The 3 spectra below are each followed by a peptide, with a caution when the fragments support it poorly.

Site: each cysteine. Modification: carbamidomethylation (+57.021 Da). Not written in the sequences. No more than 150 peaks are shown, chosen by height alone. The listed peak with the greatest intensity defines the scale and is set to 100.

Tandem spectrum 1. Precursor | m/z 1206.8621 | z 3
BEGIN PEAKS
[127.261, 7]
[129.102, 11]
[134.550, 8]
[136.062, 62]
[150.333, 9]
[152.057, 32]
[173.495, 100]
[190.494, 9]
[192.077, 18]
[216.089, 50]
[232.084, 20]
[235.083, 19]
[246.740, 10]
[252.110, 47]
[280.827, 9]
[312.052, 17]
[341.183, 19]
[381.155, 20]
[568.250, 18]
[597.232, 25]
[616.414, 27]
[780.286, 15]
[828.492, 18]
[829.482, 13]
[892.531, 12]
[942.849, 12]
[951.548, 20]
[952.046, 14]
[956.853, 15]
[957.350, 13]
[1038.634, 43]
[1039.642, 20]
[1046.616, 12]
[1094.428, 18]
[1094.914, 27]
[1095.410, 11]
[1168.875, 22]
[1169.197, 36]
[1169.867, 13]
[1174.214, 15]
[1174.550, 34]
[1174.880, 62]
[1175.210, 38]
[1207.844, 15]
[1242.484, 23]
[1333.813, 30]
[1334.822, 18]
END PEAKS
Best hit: unknown

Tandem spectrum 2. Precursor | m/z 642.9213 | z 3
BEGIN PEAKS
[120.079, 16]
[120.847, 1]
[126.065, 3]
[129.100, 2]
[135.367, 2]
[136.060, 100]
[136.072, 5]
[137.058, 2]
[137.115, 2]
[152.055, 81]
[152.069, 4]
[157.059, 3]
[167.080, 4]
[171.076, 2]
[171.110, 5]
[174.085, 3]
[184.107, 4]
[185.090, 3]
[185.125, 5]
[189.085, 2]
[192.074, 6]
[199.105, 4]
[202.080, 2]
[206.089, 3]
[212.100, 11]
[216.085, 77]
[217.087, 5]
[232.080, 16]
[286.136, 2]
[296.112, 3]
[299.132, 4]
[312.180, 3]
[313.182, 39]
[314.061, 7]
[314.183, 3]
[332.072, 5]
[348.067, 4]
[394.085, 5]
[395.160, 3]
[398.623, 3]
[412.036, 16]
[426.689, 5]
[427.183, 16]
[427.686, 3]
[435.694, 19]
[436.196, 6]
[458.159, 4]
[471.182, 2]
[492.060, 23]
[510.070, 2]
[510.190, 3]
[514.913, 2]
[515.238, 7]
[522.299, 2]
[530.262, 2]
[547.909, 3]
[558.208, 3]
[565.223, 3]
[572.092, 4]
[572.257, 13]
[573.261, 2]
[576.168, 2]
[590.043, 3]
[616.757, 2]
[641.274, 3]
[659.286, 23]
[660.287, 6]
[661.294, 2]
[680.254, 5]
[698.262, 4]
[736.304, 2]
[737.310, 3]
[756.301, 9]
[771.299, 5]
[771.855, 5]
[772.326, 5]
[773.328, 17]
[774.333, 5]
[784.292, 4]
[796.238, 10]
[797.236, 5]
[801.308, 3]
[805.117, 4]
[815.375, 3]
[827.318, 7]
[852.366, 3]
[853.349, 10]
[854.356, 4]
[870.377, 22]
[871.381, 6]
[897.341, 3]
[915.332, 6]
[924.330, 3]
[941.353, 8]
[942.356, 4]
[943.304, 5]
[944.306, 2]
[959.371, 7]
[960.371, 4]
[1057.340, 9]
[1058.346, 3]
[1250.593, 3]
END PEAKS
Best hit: STS[+79.9663]HTSDFNPNSGSDQR[+10.0083] (prob. 45%) / STSHTS[+79.9663]DFNPNSGSDQR[+10.0083] (prob. 20%) / S[+79.9663]TSHTSDFNPNSGSDQR[+10.0083] (prob. 15%) / STSHT[+79.9663]SDFNPNSGSDQR[+10.0083] (prob. 10%)
Protein's organism: Homo sapiens
Peak annotations for the leading candidate:
mz,ion
185.125,y(1)
313.182,y(2)
515.238,y(4)
572.257,y(5)
659.286,y(6)
773.328,y(7)
870.377,y(8)
435.694,y(8) 2+
189.085,b(2)
796.238,b(7)
398.623,b(7) 2+
943.304,b(8)
1057.340,b(9)
641.274,y(6)-H2O
756.301,y(7)-NH3
852.366,y(8)-H2O
853.349,y(8)-NH3
426.689,y(8)-H2O 2+
427.183,y(8)-NH3 2+
171.076,b(2)-H2O
395.160,b(4)-H3PO4
576.168,b(5)-H2O
698.262,b(7)-H3PO4
959.371,b(9)-H3PO4
299.132,int PNS
558.208,int PNSGSD
120.079,immonium F
314.183,y(2) isotope
427.686,y(8)-NH3 2+ isotope
436.196,y(8) 2+ isotope
573.261,y(5) isotope
660.287,y(6) isotope
661.294,y(6) 2nd isotope
774.333,y(7) isotope
797.236,b(7) isotope
854.356,y(8)-NH3 isotope
871.381,y(8) isotope
944.306,b(8) isotope
960.371,b(9)-H3PO4 isotope
1058.346,b(9) isotope

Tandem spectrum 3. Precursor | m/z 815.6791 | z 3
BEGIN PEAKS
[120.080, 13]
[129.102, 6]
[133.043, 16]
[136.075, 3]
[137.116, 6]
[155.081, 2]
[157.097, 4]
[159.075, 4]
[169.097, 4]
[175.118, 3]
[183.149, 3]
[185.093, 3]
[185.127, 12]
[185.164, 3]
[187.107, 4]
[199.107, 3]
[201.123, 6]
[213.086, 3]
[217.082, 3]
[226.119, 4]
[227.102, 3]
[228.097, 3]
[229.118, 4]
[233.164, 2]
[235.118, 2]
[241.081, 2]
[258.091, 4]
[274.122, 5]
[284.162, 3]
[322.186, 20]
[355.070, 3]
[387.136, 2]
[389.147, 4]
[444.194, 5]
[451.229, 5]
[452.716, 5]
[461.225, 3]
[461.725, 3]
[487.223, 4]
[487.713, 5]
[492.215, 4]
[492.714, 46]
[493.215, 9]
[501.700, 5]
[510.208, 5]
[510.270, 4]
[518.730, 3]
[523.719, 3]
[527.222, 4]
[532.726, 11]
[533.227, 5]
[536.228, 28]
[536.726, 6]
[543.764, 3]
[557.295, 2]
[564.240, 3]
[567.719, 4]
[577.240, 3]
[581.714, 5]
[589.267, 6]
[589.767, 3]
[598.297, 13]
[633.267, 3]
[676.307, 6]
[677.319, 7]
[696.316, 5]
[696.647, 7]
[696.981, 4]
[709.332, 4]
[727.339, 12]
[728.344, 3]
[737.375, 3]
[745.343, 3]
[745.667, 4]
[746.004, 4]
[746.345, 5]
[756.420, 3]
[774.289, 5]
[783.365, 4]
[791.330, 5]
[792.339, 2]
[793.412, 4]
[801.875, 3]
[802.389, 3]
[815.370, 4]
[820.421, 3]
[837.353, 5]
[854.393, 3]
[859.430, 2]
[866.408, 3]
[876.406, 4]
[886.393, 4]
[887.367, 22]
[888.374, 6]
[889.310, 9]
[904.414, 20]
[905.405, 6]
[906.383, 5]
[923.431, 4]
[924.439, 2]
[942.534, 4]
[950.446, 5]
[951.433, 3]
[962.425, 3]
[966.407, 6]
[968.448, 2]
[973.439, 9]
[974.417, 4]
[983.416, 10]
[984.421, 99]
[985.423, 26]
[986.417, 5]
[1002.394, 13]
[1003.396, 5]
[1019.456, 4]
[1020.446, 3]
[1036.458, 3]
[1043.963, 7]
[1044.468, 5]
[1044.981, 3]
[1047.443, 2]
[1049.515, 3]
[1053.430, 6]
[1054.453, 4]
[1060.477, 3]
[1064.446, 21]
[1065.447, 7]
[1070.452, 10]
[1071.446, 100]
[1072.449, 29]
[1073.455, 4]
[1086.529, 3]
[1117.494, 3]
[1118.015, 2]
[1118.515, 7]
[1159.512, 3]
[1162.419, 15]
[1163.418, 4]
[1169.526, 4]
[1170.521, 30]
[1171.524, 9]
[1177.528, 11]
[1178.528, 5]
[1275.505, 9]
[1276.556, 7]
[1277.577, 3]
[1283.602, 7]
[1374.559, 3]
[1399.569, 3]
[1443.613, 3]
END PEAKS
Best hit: SAS[+79.9663]PHDVDLCLVSPCEFEHR[+10.0083] (prob. 95%)
Theoretical neutral mass: 2444.0166 Da; Protein's organism: Homo sapiens
Peak annotations:
mz,ion
185.127,y(1)
322.186,y(2)
451.229,y(3)
226.119,y(3) 2+
598.297,y(4)
727.339,y(5)
887.367,y(6)
444.194,y(6) 2+
984.421,y(7)
492.714,y(7) 2+
1071.446,y(8)
536.228,y(8) 2+
1170.521,y(9)
1283.602,y(10)
1060.477,y(17) 2+
159.075,b(2)
774.289,b(7)
889.310,b(8)
1002.394,b(9)
501.700,b(9) 2+
1162.419,b(10)
581.714,b(10) 2+
1275.505,b(11)
1374.559,b(12)
709.332,y(5)-H2O
966.407,y(7)-H2O
1053.430,y(8)-H2O
527.222,y(8)-H2O 2+
228.097,b(3)-H3PO4
577.240,b(6)-H3PO4
676.307,b(7)-H3PO4
791.330,b(8)-H3PO4
904.414,b(9)-H3PO4
452.716,b(9)-H3PO4 2+
1064.446,b(10)-H3PO4
532.726,b(10)-H3PO4 2+
1177.528,b(11)-H3PO4
589.267,b(11)-H3PO4 2+
157.097,int SP-CO
169.097,int VS-H2O
185.093,int SP
187.107,int VS
201.123,int DL-CO
229.118,int DL
235.118,int PH
258.091,int PC
274.122,int LC
284.162,int VSP
387.136,int PCE
389.147,int DLC
564.240,int PHDVD
677.319,int PHDVDL
120.080,immonium F
133.043,immonium C(cam)
493.215,y(7) 2+ isotope
533.227,b(10)-H3PO4 2+ isotope
536.726,y(8) 2+ isotope
589.767,b(11)-H3PO4 2+ isotope
728.344,y(5) isotope
792.339,b(8)-H3PO4 isotope
888.374,y(6) isotope
905.405,b(9)-H3PO4 isotope
985.423,y(7) isotope
986.417,y(7) 2nd isotope
1003.396,b(9) isotope
1065.447,b(10)-H3PO4 isotope
1072.449,y(8) isotope
1073.455,y(8) 2nd isotope
1163.418,b(10) isotope
1171.524,y(9) isotope
1178.528,b(11)-H3PO4 isotope

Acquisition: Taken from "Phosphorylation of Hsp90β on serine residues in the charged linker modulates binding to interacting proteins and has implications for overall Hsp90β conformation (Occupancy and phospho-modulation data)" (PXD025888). Sample source (organism): Homo sapiens. The measurements were made on Orbitrap Fusion.